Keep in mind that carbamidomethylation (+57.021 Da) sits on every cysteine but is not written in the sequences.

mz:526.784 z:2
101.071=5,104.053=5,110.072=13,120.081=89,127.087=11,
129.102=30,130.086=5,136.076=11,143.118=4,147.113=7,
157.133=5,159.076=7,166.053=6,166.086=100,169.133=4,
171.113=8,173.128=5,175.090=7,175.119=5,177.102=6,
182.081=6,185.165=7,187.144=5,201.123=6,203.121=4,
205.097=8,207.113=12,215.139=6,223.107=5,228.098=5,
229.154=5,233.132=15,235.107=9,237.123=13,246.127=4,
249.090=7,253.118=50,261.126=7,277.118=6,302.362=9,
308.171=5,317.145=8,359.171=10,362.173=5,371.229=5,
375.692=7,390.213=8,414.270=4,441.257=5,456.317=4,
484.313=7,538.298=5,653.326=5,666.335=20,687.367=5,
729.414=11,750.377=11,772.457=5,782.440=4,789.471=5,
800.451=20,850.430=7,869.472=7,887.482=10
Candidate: KLEISTGASF [0.99]
Calculated monoisotopic mass: 1051.5550 Da; Matched intensity: 49%; Cleavages seen: 5 of 9; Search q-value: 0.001; Residues whose order the peaks leave open: K1-E3, S5-G7
Peaks accounted for: 120.081 (imm. F); 159.076 (TG internal); 166.086 (y1); 173.128 (IS-CO internal); 201.123 (IS internal); 235.107 (y2-H2O); 253.118 (y2); 317.145 (STGA internal); 371.229 (b3); 456.317 (a4); 484.313 (b4); 729.414 (b7); 772.457 (a8); 782.440 (b8-H2O); 800.451 (b8); 869.472 (b9-H2O); 887.482 (b9)

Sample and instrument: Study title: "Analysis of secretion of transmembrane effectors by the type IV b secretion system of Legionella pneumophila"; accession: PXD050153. The sample originates from Legionella pneumophila. The study asks how transmembrane-domain effectors of Legionella pneumophila are secreted by the type IVb (Dot/Icm) secretion system. Bacterial crude membranes were separated on a sucrose density gradient into 12 fractions, and fractions were analysed by in-gel digestion and LC-MS/MS to profile effector localisation. Some inner membrane samples were urea-extracted before analysis. Digestion enzyme: trypsin. MS/MS on Q Exactive, fragmentation by HCD.